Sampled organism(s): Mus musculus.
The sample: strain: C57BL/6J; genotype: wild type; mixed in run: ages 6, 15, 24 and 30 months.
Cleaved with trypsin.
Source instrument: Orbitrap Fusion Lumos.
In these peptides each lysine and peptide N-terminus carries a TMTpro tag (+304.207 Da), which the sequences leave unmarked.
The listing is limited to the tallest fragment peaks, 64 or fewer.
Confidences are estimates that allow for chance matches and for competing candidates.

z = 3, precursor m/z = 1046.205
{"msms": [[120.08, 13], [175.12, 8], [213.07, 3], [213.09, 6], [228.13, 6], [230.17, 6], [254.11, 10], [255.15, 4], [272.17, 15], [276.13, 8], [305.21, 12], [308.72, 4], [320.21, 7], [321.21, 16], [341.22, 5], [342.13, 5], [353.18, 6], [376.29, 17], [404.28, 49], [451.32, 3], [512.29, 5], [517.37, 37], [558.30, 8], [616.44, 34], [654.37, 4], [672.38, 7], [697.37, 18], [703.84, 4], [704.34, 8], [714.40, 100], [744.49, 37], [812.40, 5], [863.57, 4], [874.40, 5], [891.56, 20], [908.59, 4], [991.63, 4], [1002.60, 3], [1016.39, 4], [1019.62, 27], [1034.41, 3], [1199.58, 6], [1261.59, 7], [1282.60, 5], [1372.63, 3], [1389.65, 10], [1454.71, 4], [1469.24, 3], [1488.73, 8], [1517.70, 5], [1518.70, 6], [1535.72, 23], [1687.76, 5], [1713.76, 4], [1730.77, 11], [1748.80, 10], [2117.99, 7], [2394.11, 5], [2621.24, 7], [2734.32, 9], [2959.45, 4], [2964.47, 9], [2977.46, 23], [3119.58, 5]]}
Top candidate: VIVQFQPSSVPDEW[Trp->Kynurenin]GTTQDGQTRPR - 90%
Chemical formula: C130[13C]7H215N37[15N]2O45
Theoretical neutral mass: 3135.5910 Da
Explained intensity: 71%
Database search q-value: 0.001
Protein match: SEC23-interacting protein (Sec23ip, Q6NZC7)
Protein positions: 394-418
Measured neutral mass: 3135.593 Da
Order not fixed by the main ion series: P7-V10, P11-D12, W14-D19, G20-R23
Annotated peaks: 120.08 -> imm F, 175.12 -> y1+, 213.09 -> PD internal, 228.13 -> VQ internal, 255.15 -> y2-NH3+, 272.17 -> y2+, 276.13 -> QF internal, 305.21 -> intact tag, 341.22 -> IVQ internal, 342.13 -> PDE internal, 376.29 -> a1+, 404.28 -> b1+, 512.29 -> y4-NH3+, 517.37 -> b2+, 616.44 -> b3+, 697.37 -> y6-NH3+, 703.84 -> y12++, 714.40 -> y6+, 744.49 -> b4+, 812.40 -> y7-NH3+, 863.57 -> a5+, 874.40 -> y15++, 891.56 -> b5+, 991.63 -> a6+, 1002.60 -> b6-NH3+, 1019.62 -> b6+, 1199.58 -> y11-NH3+, 1389.65 -> y12-NH3+, 1517.70 -> y13-H2O+, 1518.70 -> y13-NH3+, 1535.72 -> y13+, 1730.77 -> y15-NH3+, 2117.99 -> y19+